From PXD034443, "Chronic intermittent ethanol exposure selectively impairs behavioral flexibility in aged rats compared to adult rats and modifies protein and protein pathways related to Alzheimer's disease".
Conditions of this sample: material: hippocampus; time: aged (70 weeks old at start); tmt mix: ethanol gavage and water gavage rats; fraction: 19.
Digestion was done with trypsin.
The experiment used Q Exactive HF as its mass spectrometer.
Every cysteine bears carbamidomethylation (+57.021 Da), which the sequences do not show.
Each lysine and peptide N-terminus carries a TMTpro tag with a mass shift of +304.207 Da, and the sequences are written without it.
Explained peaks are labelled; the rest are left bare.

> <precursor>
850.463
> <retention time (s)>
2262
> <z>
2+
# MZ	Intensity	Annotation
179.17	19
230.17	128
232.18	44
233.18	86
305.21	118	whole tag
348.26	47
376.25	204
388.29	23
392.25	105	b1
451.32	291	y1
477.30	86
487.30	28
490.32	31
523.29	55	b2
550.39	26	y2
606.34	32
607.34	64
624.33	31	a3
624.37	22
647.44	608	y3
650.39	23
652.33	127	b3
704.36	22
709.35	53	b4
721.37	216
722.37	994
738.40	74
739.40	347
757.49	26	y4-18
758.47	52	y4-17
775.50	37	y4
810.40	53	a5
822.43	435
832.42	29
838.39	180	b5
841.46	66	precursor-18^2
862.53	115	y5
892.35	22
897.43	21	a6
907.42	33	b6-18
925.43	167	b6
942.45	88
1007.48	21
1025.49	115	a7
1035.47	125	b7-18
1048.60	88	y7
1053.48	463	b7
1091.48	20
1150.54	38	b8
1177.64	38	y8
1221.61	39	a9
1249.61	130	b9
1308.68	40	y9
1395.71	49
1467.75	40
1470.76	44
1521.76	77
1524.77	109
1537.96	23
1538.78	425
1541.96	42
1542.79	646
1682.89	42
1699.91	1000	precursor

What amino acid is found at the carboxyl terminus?
K (lysine).

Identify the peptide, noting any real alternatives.
SMEGESQPVK
Conf.: 0.99

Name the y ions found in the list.
y1, y2, y3, y4, y5, y7, y8 and y9.